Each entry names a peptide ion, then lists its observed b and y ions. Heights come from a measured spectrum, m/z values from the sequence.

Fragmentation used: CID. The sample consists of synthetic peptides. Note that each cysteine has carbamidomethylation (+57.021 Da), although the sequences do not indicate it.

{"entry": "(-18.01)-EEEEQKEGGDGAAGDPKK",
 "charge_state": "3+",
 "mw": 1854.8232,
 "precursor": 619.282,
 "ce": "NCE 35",
 "Mz": [241.082, 244.147, 275.208, 308.177, 343.695, 370.124, 372.261, 429.719, 442.685, 458.230, 471.196, 487.287, 499.167, 499.707, 544.309, 551.262, 557.220, 585.731, 615.346, 627.226, 656.768, 679.339, 686.383, 743.405, 755.321, 791.319, 808.382, 855.366, 858.432, 884.363, 915.453, 941.385, 972.474, 998.406, 1113.433, 1170.455, 1241.492, 1484.577],
 "intensity": [16, 5, 1, 12, 4, 11, 100, 3, 1, 3, 3, 25, 15, 4, 61, 8, 4, 15, 1, 9, 2, 12, 12, 27, 3, 1, 4, 2, 18, 11, 1, 5, 3, 2, 12, 11, 5, 3],
 "ion": ["b2", "y4++", "y2", "y6++", "y7++", "b3", "y3", "y9++", "b7++", "y10++", "b8++", "y4", "b4", "b9++", "y5", "y12++", "b10++", "b11++", "y6", "b5", "b13++", "y14++", "y7", "y8", "b6", "b16++", "y16++", "b17++", "y9", "b7", "y10", "b8", "y11", "b9", "b10", "b11", "b12", "b15"]}

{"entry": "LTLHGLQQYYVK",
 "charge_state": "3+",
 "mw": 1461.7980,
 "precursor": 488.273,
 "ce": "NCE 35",
 "Mz": [147.113, 205.126, 215.139, 233.145, 246.181, 261.655, 286.658, 318.197, 328.223, 350.687, 382.227, 409.245, 414.716, 446.256, 465.282, 471.258, 499.769, 522.303, 527.788, 568.298, 572.308, 609.319, 624.840, 635.388, 658.854, 675.364, 700.366, 763.446, 828.425, 891.505, 941.509, 998.531, 1054.568],
 "intensity": [4, 2, 19, 4, 6, 3, 4, 9, 3, 9, 17, 22, 15, 26, 12, 22, 2, 6, 12, 22, 45, 10, 100, 16, 12, 88, 51, 9, 9, 2, 1, 6, 1],
 "ion": ["y1", "y3++", "b2", "b4++", "y2", "b5++", "y4++", "b6++", "b3", "y5++", "b7++", "y3", "y6++", "b8++", "b4", "y7++", "y8++", "b5", "b9++", "y9++", "y4", "b10++", "y10++", "b6", "b11++", "y11++", "y5", "b7", "y6", "b8", "y7", "y8", "b9"]}

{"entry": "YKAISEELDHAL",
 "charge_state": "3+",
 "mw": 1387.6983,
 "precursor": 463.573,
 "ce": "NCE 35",
 "Mz": [146.586, 203.139, 228.116, 282.163, 284.658, 292.166, 340.198, 346.684, 349.179, 363.203, 411.206, 413.701, 455.225, 457.217, 476.287, 513.759, 525.261, 549.277, 563.319, 568.309, 593.791, 613.325, 629.309, 692.361, 697.352, 821.404, 826.394, 913.426],
 "intensity": [4, 2, 1, 3, 20, 16, 16, 28, 10, 2, 65, 14, 100, 56, 24, 1, 3, 9, 9, 71, 9, 7, 55, 16, 39, 18, 1, 1],
 "ion": ["b2++", "y2", "y4++", "b5++", "y5++", "b2", "y3", "b6++", "y6++", "b3", "b7++", "y7++", "y4", "y8++", "b4", "y9++", "b9++", "y10++", "b5", "y5", "b10++", "y11++", "b11++", "b6", "y6", "b7", "y7", "y8"]}

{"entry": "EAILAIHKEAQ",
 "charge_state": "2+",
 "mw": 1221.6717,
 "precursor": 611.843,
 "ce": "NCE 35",
 "Mz": [201.087, 218.114, 306.659, 314.171, 347.156, 363.201, 398.719, 427.255, 438.769, 455.261, 475.251, 498.292, 503.290, 511.803, 538.809, 547.322, 725.394, 748.435, 796.431, 876.530, 909.515, 1005.573, 1022.599, 1076.610],
 "intensity": [16, 7, 1, 27, 11, 5, 16, 14, 3, 32, 50, 39, 16, 44, 50, 16, 85, 23, 100, 57, 52, 15, 6, 42],
 "ion": ["b2", "y2", "y5++", "b3", "y3", "y6++", "y7++", "b4", "b8++", "y8++", "y4", "b5", "b9++", "y9++", "b10++", "y10++", "y6", "b7", "y7", "b8", "y8", "b9", "y9", "b10"]}

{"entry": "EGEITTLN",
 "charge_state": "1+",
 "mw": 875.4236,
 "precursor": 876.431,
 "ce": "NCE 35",
 "Mz": [316.114, 347.193, 429.198, 448.240, 530.246, 561.324, 631.293, 690.367, 744.377],
 "intensity": [1, 1, 3, 10, 9, 6, 22, 5, 100],
 "ion": ["b3", "y3", "b4", "y4", "b5", "y5", "b6", "y6", "b7"]}

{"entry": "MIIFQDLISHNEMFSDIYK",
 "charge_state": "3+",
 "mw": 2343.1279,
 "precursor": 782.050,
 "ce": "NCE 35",
 "Mz": [245.132, 358.216, 505.284, 599.818, 625.319, 633.343, 642.290, 685.806, 721.361, 742.348, 748.370, 772.388, 798.890, 856.403, 860.415, 861.454, 903.428, 920.433, 961.445, 974.538, 993.967, 1050.509, 1061.570, 1107.051, 1146.514],
 "intensity": [4, 3, 1, 1, 3, 2, 3, 9, 11, 7, 2, 15, 2, 8, 1, 2, 7, 13, 2, 2, 49, 100, 1, 7, 1],
 "ion": ["b2", "b3", "b4", "b10++", "y5", "b5", "y10++", "y11++", "b12++", "y12++", "b6", "y6", "y13++", "y14++", "b14++", "b7", "y7", "y15++", "b16++", "b8", "y16++", "y17++", "b9", "y18++", "y9"]}

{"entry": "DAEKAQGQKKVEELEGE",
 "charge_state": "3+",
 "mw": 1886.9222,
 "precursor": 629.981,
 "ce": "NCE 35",
 "Mz": [187.071, 205.082, 316.114, 334.124, 447.209, 515.246, 542.791, 576.251, 592.325, 643.305, 656.846, 687.349, 700.326, 705.294, 721.368, 722.868, 777.910, 786.915, 828.385, 842.431, 851.436, 870.942, 932.457, 956.480],
 "intensity": [2, 5, 4, 2, 2, 2, 4, 2, 14, 3, 5, 1, 1, 2, 14, 6, 26, 6, 3, 100, 8, 37, 2, 1],
 "ion": ["b2", "y2", "b3", "y3", "y4", "b5", "b10++", "y5", "b11++", "b6", "b12++", "y12++", "b7", "y6", "b13++", "y13++", "b14++", "y14++", "b8", "b15++", "y15++", "b16++", "y8", "b9"]}

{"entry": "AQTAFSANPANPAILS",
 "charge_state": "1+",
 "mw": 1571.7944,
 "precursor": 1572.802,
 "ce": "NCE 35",
 "Mz": [500.308, 519.256, 614.351, 677.325, 685.388, 782.441, 791.368, 888.421, 896.484, 959.458, 967.521, 1054.553, 1073.501, 1170.554, 1201.621, 1241.591, 1272.658, 1354.675, 1373.706, 1467.759],
 "intensity": [3, 2, 1, 7, 3, 30, 13, 4, 14, 10, 5, 10, 63, 4, 6, 18, 3, 93, 3, 100],
 "ion": ["y5", "b5", "y6", "b7", "y7", "y8", "b8", "b9", "y9", "b10", "y10", "y11", "b11", "b12", "y12", "b13", "y13", "b14", "y14", "b15"]}

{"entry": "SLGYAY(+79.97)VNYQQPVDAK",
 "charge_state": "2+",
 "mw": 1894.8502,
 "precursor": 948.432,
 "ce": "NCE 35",
 "Mz": [333.177, 421.208, 432.245, 474.743, 492.245, 529.298, 657.357, 702.813, 735.275, 738.332, 785.415, 819.864, 834.343, 848.374, 904.916, 1062.521, 1111.450, 1161.590, 1239.508, 1367.567, 1404.620, 1464.620, 1475.657, 1563.688, 1678.715, 1695.741, 1749.752],
 "intensity": [12, 3, 3, 2, 6, 100, 24, 3, 19, 4, 29, 21, 34, 32, 4, 72, 18, 59, 26, 76, 37, 1, 36, 15, 15, 1, 5],
 "ion": ["y3", "b4", "y4", "y8++", "b5", "y5", "y6", "y11++", "b6", "y12++", "y7", "y13++", "b7", "y14++", "y15++", "y9", "b9", "y10", "b10", "b11", "y11", "b12", "y12", "b13", "b14", "y14", "b15"]}

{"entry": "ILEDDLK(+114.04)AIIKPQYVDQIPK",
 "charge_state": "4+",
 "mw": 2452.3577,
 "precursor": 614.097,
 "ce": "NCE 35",
 "Mz": [227.175, 243.158, 244.166, 356.218, 471.245, 481.285, 485.308, 506.769, 544.293, 563.311, 586.272, 600.335, 623.372, 661.714, 664.882, 699.356, 700.056, 721.424, 732.427, 737.407, 743.070, 756.943, 780.765, 878.012, 941.494, 992.067, 1012.531, 1049.581, 1087.578],
 "intensity": [5, 2, 2, 3, 5, 3, 2, 1, 3, 2, 33, 7, 2, 3, 36, 9, 11, 15, 1, 45, 100, 31, 37, 1, 1, 1, 3, 1, 2],
 "ion": ["b2", "y4++", "y2", "b3", "b4", "y12+++", "y4", "b8++", "y9++", "b9++", "b5", "y5", "y15+++", "y16+++", "y11++", "b6", "y17+++", "y12++", "b12++", "b18+++", "y18+++", "y13++", "y19+++", "y14++", "b7", "y16++", "b8", "y17++", "y9"]}